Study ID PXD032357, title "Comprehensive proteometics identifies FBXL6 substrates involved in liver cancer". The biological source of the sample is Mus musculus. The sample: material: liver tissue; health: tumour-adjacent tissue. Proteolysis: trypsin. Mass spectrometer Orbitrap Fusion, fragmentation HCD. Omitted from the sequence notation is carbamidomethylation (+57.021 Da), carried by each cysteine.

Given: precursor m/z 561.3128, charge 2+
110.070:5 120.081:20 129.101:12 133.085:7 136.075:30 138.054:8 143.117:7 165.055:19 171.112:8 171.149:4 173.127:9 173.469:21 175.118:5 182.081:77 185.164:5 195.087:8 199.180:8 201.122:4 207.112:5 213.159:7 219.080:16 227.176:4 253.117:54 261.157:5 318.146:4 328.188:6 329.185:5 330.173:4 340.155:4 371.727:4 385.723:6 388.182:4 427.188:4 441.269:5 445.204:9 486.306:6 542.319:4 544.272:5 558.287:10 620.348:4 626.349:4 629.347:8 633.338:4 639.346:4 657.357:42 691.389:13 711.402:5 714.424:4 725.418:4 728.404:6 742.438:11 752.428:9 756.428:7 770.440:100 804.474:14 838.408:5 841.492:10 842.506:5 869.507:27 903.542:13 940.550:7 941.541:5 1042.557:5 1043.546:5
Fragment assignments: 770.440: b6, 182.081: y1, 253.117: y2, 657.357: b5, 136.075: imm(Y), 869.507: b7, 558.287: b4, 445.204: b3, 752.428: b6-H2O, 171.112: int(VA), 143.117: int(VA-CO), 213.159: int(IV), 940.550: b8, 328.188: int(DIV), 385.723: b6++, 329.185: b5++, 185.164: int(IV-CO), 441.269: int(DIVL), 639.346: b5-H2O, 330.173: b2
Peptide call: SK[GG]DIVLVAY (confident, 99%)
Mods: a diglycine remnant of ubiquitin on K2
Formula: C51H84N12O16
Explained intensity: 56%
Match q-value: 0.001